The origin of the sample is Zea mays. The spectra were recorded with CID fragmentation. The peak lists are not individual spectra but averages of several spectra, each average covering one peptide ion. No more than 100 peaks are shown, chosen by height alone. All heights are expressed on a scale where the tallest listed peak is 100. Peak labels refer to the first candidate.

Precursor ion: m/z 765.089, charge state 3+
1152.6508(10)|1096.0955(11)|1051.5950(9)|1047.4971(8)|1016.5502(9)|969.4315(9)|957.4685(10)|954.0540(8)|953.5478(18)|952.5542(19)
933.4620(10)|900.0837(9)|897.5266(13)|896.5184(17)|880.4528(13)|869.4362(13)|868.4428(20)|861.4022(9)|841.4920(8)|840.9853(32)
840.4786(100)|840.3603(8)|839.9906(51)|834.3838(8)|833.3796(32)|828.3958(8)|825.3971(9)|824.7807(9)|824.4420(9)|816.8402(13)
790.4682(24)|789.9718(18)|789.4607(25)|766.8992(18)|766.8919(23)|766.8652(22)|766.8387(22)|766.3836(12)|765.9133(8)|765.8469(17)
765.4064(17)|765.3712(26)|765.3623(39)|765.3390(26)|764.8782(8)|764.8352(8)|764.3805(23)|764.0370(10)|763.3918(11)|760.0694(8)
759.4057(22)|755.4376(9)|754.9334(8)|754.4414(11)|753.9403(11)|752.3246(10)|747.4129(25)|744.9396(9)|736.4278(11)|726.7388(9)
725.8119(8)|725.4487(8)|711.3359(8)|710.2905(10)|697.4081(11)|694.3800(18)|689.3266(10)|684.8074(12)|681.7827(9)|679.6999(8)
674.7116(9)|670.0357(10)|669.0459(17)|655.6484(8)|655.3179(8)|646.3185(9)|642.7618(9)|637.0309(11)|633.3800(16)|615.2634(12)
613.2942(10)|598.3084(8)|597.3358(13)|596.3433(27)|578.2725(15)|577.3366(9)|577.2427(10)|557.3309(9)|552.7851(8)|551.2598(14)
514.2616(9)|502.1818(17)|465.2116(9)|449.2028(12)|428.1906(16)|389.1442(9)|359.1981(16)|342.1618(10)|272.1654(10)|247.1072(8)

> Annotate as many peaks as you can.
272.1654 [y2 +PR], 596.3433 [y5 +PNL], 952.5542 [y8 +DLK], 1051.5950 [y9 +V], 1152.6508 [y10 +T], 633.3800 [y11^2+ +L], 697.4081 [y12^2+ +Q], 753.9403 [y13^2+ +L], 789.4607 [y14^2+ +A], 839.9906 [y15^2+ +T], 896.5184 [y16^2+ +L], 726.7388 [y20^3+], 502.1818 [b5], 615.2634 [b6 +L], 744.9396 [y13-18^2+], 759.4057 [precursor-17^3+], 754.4414 [y13^2+ isotope], 754.9334 [y13^2+ 2nd isotope], 755.4376 [y13^2+ 3rd isotope], 789.9718 [y14^2+ isotope], 790.4682 [y14^2+ 2nd isotope], 840.4786 [y15^2+ isotope], 840.9853 [y15^2+ 2nd isotope], 841.4920 [y15^2+ 3rd isotope], 953.5478 [y8 isotope]

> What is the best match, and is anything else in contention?
DASNNLTALQLTVDLKPNLPR - almost certain